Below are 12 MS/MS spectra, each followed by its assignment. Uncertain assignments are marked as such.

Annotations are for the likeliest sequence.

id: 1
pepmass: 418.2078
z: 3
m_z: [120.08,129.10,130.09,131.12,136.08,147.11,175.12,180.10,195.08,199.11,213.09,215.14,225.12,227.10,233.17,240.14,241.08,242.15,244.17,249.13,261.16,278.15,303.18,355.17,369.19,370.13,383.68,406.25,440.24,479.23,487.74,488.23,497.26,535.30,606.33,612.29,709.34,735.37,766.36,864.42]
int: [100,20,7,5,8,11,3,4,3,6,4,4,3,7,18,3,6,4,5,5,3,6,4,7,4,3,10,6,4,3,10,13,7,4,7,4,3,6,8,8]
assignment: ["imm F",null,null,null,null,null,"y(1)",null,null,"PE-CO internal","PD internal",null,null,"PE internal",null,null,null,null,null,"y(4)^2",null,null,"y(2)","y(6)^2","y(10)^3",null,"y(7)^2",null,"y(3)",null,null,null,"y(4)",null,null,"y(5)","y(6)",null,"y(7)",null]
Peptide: FPELGPDGHQR, secure, 99%
Mass error: +1.5 ppm; Intensity explained: 51%; Neutral mass: 1251.602 Da; Residues whose order the peaks leave open: P2-L4

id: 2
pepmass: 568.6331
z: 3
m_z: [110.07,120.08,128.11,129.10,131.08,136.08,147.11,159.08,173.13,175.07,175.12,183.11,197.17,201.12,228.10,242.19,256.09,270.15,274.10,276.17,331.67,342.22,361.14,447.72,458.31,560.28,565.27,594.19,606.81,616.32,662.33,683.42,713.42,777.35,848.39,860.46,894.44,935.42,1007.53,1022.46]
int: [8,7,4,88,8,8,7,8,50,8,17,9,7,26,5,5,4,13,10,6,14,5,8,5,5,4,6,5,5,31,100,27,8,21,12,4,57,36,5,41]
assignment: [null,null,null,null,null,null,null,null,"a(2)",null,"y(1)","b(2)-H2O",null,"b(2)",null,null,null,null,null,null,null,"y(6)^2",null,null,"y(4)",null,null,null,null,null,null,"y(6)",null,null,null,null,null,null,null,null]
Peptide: TVKVPM[Oxidation]M[Oxidation]SDPQAVLR, probable, 90%
Mass error: +1.7 ppm; Intensity explained: 20%; Neutral mass: 1702.877 Da; Residues whose order the peaks leave open: T1-V2, K3-D9, P10-Q11, A12-L14

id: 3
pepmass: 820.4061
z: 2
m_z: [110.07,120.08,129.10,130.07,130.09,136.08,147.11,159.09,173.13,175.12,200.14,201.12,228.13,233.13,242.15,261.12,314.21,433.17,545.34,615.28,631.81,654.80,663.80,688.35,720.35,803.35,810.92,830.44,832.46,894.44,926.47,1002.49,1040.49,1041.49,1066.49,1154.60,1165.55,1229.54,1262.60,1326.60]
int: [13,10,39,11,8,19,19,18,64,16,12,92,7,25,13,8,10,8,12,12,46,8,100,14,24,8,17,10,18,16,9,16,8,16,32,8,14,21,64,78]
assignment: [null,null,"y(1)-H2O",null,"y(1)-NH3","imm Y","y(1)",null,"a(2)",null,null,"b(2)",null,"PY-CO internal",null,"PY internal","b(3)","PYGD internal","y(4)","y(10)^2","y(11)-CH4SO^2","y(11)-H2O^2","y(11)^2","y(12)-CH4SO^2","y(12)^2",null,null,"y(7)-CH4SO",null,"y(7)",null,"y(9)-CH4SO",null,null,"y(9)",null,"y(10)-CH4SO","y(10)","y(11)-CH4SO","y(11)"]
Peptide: SILPYGDSM[Oxidation]DRIEK, secure, 99%
Mass error: +3.2 ppm; Intensity explained: 81%; Neutral mass: 1638.798 Da; Residues whose order the peaks leave open: S1-I2, G6-D7, S8-D10, R11-E13

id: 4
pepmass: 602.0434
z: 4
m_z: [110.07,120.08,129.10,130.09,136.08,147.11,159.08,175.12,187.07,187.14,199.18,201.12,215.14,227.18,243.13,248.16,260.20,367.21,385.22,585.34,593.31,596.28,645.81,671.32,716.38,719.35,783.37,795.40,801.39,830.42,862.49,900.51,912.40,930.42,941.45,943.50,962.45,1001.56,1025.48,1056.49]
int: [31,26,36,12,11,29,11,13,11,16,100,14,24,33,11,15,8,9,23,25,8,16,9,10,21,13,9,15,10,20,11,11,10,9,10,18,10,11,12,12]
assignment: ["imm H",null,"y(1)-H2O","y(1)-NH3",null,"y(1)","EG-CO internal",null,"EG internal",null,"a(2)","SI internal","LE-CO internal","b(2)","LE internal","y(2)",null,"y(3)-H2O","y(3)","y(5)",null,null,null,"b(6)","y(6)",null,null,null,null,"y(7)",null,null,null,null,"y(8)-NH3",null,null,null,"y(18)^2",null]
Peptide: LLEGEESRLESGM[Oxidation]QNMSIHTK, probable, 90%
Mass error: +3.4 ppm; Intensity explained: 65%; Neutral mass: 2404.144 Da; Residues whose order the peaks leave open: G4-E6, S7-Q14, S17-I18

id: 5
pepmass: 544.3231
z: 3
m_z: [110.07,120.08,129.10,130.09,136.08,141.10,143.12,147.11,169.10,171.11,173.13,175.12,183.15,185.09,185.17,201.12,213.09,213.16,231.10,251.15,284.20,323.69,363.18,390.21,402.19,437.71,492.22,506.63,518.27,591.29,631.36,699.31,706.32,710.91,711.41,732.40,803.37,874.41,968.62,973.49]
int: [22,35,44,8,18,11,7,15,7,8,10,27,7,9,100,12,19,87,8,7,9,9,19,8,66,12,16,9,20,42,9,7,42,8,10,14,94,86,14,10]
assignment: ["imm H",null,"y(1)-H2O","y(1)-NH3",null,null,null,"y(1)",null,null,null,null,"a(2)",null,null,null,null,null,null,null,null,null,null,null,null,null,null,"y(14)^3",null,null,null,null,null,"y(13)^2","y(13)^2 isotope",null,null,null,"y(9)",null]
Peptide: LPSDLHPIKVVEGVK, uncertain, 60%
Neutral mass: 1629.947 Da

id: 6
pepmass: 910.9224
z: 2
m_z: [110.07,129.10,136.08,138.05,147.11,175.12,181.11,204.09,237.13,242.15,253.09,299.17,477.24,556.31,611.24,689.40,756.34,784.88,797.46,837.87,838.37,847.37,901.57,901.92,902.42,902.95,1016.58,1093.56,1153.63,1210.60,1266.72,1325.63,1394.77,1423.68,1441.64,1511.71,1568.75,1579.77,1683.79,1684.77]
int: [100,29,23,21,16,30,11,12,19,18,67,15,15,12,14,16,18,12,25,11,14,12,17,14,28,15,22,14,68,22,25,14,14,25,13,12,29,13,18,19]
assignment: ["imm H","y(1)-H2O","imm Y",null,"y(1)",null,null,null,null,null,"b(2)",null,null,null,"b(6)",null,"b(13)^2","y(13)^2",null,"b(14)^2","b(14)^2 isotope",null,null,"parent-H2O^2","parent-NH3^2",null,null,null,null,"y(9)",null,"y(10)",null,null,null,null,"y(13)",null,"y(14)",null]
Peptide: HDGSVDFNRPWEAYK, secure, 99%
Mass error: +1.3 ppm; Intensity explained: 48%; Neutral mass: 1819.830 Da; Residues whose order the peaks leave open: G3-V5, F7-A13

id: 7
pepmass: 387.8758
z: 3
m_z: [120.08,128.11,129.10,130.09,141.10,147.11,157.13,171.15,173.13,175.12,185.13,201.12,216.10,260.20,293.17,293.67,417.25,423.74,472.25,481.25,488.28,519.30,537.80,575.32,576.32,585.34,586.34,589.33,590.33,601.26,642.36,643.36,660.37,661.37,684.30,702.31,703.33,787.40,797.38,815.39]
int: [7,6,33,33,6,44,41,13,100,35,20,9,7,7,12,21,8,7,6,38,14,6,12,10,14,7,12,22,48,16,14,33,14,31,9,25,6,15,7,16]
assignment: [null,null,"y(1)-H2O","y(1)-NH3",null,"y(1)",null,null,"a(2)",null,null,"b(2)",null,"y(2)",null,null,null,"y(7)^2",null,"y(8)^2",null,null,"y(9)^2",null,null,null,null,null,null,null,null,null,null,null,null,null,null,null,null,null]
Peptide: SLDREAETIK, secure, 99%
Mass error: +1.6 ppm; Intensity explained: 36%; Neutral mass: 1160.606 Da; Residues whose order the peaks leave open: R4-T8

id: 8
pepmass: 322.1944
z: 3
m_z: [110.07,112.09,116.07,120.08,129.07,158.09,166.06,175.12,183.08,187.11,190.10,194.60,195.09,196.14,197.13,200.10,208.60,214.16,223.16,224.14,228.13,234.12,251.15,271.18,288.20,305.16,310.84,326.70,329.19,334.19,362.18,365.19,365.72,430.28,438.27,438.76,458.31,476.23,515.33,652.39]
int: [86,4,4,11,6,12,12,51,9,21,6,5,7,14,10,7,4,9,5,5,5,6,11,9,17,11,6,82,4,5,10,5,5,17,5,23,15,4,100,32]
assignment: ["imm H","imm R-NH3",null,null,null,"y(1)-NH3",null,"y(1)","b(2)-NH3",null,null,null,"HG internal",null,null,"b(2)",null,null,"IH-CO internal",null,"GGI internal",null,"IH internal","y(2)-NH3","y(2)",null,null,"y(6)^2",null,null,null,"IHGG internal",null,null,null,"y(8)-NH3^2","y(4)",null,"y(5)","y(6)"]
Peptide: AQIHGGILR, secure, 99%
Mass error: -0.0 ppm; Intensity explained: 73%; Neutral mass: 963.561 Da; Residues whose order the peaks leave open: A1-Q2, G6-I7

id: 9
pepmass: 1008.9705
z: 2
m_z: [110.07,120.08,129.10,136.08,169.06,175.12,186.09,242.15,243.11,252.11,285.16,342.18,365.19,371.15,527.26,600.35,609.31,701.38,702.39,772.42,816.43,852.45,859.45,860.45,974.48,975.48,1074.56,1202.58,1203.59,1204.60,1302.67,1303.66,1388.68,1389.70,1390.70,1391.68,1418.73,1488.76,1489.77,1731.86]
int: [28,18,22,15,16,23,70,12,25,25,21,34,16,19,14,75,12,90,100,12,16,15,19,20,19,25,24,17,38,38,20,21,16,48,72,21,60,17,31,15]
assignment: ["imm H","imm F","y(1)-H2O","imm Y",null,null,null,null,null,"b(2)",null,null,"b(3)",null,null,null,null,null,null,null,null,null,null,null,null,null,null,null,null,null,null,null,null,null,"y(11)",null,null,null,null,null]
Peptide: HNIM[Oxidation]DFAM[Oxidation]PYFIQVMK, uncertain, 40%; or HNIM[Oxidation]DFAMPYFIQVM[Oxidation]K, outside chance, 15%; or HNIMDFAM[Oxidation]PYFIQVM[Oxidation]K, outside chance, 5%
The site of the modification is ambiguous.
Neutral mass: 2015.926 Da

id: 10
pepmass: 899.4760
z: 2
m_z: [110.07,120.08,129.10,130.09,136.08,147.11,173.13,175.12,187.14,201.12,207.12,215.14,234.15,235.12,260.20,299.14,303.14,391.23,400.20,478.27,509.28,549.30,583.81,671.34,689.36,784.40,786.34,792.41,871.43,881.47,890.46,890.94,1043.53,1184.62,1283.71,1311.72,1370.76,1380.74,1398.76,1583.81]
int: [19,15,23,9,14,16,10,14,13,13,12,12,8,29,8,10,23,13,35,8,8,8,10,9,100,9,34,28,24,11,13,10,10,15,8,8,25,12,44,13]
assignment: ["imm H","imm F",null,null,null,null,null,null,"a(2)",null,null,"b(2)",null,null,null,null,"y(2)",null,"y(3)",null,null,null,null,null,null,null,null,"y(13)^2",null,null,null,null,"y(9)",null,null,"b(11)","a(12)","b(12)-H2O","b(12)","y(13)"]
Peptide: LTPTWRPFLQASPHF, probable, 90%
Mass error: +0.7 ppm; Intensity explained: 37%; Neutral mass: 1796.937 Da; Residues whose order the peaks leave open: L1-T2, P3-R6, P7-A11, H14-F15

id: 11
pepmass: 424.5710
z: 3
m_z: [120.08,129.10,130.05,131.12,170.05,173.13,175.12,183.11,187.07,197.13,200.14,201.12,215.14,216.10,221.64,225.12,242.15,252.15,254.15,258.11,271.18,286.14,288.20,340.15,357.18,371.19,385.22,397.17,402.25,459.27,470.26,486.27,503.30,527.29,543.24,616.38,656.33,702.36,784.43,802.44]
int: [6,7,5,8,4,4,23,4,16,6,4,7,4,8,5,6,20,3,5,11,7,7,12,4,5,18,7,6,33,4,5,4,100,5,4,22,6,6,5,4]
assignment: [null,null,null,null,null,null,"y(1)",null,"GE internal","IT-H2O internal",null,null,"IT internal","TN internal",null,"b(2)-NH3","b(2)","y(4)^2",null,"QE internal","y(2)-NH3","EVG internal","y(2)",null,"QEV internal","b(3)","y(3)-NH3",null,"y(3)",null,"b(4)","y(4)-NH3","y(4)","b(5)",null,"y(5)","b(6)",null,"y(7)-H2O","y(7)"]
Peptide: IQEVGEITNLR, secure, 99%
Mass error: +2.4 ppm; Intensity explained: 80%; Neutral mass: 1270.691 Da; Residues whose order the peaks leave open: I1-Q2

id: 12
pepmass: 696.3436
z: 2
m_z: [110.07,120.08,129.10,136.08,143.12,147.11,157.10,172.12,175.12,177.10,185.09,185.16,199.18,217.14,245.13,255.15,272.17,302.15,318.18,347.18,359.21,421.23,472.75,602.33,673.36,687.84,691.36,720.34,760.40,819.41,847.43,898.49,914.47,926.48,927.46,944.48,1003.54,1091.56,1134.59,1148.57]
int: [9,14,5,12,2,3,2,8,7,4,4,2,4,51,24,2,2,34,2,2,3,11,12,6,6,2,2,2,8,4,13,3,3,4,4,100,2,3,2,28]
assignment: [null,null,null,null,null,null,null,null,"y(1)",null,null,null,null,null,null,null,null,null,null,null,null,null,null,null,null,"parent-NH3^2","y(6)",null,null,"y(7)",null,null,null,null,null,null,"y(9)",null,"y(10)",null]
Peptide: QEMAIQQSLGMR, probable, 90%
Mass error: +2.1 ppm; Intensity explained: 5%; Neutral mass: 1390.673 Da; Residues whose order the peaks leave open: Q1-E2, A4-I5, Q7-M11

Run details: The specimen is from Homo sapiens. Peptides were produced with trypsin as the protease. Spectrometer: Q Exactive HF.